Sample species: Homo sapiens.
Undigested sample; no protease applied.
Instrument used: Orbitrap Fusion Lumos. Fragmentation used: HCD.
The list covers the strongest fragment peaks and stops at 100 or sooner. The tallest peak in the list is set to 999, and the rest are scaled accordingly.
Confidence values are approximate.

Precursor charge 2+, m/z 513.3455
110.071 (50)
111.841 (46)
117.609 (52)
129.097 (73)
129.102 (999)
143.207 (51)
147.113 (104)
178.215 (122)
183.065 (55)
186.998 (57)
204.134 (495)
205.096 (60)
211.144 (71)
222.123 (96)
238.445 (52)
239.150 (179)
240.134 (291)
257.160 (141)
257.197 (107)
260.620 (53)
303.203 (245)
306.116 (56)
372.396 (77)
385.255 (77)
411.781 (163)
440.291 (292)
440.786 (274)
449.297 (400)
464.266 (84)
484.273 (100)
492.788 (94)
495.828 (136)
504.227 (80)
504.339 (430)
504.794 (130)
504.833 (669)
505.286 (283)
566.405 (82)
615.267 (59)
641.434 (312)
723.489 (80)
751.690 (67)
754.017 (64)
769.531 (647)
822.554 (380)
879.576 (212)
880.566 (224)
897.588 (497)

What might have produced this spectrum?
KQKKPLVGK
Est. probability: 99%

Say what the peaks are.
129.102 = y1-H2O | 147.113 = y1 | 204.134 = y2 | 211.144 = internal PL | 239.150 = b2-H2O | 240.134 = b2-NH3 | 257.160 = b2 | 257.197 = internal KK | 303.203 = y3 | 385.255 = b3 | 411.781 = b7^2+ | 440.291 = b8^2+ | 440.786 = y8-NH3^2+ | 449.297 = y8^2+ | 504.339 = prec-H2O^2+ | 504.833 = prec-NH3^2+ | 641.434 = y6 | 723.489 = b6 | 769.531 = y7 | 822.554 = b7 | 879.576 = b8 | 880.566 = y8-NH3 | 897.588 = y8

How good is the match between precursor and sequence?
Against the calculated m/z of 513.3451, the error is +0.7 ppm.